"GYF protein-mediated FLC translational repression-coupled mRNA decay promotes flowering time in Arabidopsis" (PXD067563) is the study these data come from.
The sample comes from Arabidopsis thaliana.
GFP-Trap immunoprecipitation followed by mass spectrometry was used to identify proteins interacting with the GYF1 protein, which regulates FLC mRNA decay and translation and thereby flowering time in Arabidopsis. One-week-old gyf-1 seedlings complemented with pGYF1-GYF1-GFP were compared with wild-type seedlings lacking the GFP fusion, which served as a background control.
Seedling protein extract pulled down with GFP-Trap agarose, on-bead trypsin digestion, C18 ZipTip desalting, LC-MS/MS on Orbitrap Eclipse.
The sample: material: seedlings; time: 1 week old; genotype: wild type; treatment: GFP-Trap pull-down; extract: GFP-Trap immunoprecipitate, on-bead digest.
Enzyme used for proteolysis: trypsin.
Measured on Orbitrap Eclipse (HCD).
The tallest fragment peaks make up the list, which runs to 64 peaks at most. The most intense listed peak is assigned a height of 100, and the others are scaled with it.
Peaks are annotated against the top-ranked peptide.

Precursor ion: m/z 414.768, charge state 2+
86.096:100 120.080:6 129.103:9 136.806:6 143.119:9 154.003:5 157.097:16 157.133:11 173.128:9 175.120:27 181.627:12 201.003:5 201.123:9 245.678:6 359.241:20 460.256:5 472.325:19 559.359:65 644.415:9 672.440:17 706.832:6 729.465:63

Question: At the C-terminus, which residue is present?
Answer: Arginine, i.e. R.

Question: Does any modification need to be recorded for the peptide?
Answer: No reportable modification.

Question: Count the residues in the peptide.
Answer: Its length is 8 residues.

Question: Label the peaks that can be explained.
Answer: 86.096 is imm(L/I), 559.359 is y(5), 729.465 is y(7), 175.120 is y(1), 359.241 is y(3), 472.325 is y(4), 672.440 is y(6), 157.097 is b(2), 129.103 is a(2), 201.123 is LS internal, 173.128 is LS-28 internal

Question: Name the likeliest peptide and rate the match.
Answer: VGLSIAIR
How sure: 0.99

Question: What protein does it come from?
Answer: Acyl-coenzyme A oxidase 3, peroxisomal (ACX3, P0CZ23), residues 349 to 356 (other genes whose proteins hold it: 2).

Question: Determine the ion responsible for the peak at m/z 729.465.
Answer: What appears at m/z 729.465 is y(7), namely the last 7 residues (GLSIAIR), charge 1+.

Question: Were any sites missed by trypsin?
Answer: Missed sites: 0.